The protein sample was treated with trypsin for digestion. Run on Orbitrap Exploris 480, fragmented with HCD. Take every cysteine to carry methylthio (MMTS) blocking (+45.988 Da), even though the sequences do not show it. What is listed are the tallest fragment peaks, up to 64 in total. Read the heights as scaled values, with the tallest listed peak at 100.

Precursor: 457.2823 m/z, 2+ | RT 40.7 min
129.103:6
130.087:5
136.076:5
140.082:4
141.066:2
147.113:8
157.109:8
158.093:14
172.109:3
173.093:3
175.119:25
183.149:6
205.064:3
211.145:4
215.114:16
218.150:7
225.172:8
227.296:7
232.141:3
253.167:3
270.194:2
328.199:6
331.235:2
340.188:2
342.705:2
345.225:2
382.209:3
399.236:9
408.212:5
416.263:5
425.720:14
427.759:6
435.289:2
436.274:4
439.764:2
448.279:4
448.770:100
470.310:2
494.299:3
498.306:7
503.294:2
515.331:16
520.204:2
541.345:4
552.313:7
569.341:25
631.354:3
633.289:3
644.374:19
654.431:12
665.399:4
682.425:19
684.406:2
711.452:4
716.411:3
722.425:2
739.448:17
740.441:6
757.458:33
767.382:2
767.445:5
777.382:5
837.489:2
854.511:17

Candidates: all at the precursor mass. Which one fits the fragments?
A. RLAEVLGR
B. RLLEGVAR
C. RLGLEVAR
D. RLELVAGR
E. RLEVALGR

Candidate E. The b and y ions that match come to 9 for A, 7 for B, 7 for C, 9 for D and 13 for E.

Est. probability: 0.99
Peak annotations: 157.109 y1-H2O; 158.093 y1-NH3; 175.119 y1; 215.114 y2-NH3; 232.141 y2; 253.167 b2-NH3; 270.194 b2; 328.199 y3-NH3; 345.225 y3; 382.209 b3-NH3; 399.236 b3; 416.263 y4; 448.279 p-H2O^2+; 448.770 p-NH3^2+; 470.310 a4; 498.306 b4; 515.331 y5; 541.345 a5; 552.313 b5-NH3; 569.341 b5; 644.374 y6; 654.431 a6; 665.399 b6-NH3; 682.425 b6; 711.452 a7; 722.425 b7-NH3; 739.448 b7; 757.458 y7